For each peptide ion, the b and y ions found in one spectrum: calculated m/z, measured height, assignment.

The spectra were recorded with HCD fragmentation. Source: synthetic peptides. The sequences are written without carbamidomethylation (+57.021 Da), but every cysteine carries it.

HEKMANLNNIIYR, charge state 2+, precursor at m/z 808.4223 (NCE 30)
mz=175.119 int=122 (y1)
mz=267.109 int=999 (b2)
mz=338.182 int=67 (y2)
mz=395.204 int=103 (b3)
mz=451.266 int=99 (y3)
mz=526.244 int=78 (b4)
mz=564.350 int=43 (y4)
mz=675.372 int=215 (y11^2+)
mz=678.393 int=71 (y5)
mz=739.893 int=177 (y12^2+)
mz=792.436 int=157 (y6)
mz=824.408 int=55 (b7)
mz=905.520 int=105 (y7)
mz=1019.563 int=275 (y8)
mz=1052.494 int=62 (b9)
mz=1090.600 int=479 (y9)
mz=1221.641 int=553 (y10)
mz=1349.736 int=636 (y11)
mz=1478.778 int=140 (y12)

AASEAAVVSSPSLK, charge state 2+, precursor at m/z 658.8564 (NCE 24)
mz=143.081 int=84 (b2)
mz=147.113 int=40 (y1)
mz=230.114 int=70 (b3)
mz=260.197 int=12 (y2)
mz=347.229 int=11 (y3)
mz=359.156 int=198 (b4)
mz=408.745 int=3 (y8^2+)
mz=430.193 int=229 (b5)
mz=444.282 int=213 (y4)
mz=479.782 int=13 (y10^2+)
mz=501.230 int=310 (b6)
mz=531.314 int=312 (y5)
mz=544.303 int=9 (y11^2+)
mz=587.819 int=44 (y12^2+)
mz=600.299 int=296 (b7)
mz=618.346 int=632 (y6)
mz=623.338 int=4 (y13^2+)
mz=699.367 int=121 (b8)
mz=717.414 int=999 (y7)
mz=786.399 int=59 (b9)
mz=816.483 int=657 (y8)
mz=873.431 int=10 (b10)
mz=887.520 int=613 (y9)
mz=958.557 int=320 (y10)
mz=1087.599 int=58 (y11)
mz=1170.600 int=4 (b13)
mz=1174.631 int=81 (y12)

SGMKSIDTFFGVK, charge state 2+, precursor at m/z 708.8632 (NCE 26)
mz=145.061 int=7 (b2)
mz=147.113 int=217 (y1)
mz=246.181 int=46 (y2)
mz=276.101 int=51 (b3)
mz=303.203 int=158 (y3)
mz=404.196 int=148 (b4)
mz=450.271 int=113 (y4)
mz=484.231 int=11 (b9^2+)
mz=491.228 int=147 (b5)
mz=557.766 int=8 (b10^2+)
mz=571.316 int=492 (y10^2+)
mz=597.340 int=52 (y5)
mz=604.312 int=82 (b6)
mz=636.836 int=127 (y11^2+)
mz=665.347 int=74 (y12^2+)
mz=698.387 int=292 (y6)
mz=719.339 int=211 (b7)
mz=813.414 int=260 (y7)
mz=820.387 int=36 (b8)
mz=926.498 int=290 (y8)
mz=967.455 int=62 (b9)
mz=1013.530 int=999 (y9)
mz=1114.524 int=66 (b10)
mz=1141.625 int=133 (y10)
mz=1171.545 int=127 (b11)
mz=1270.614 int=118 (b12)
mz=1272.666 int=8 (y11)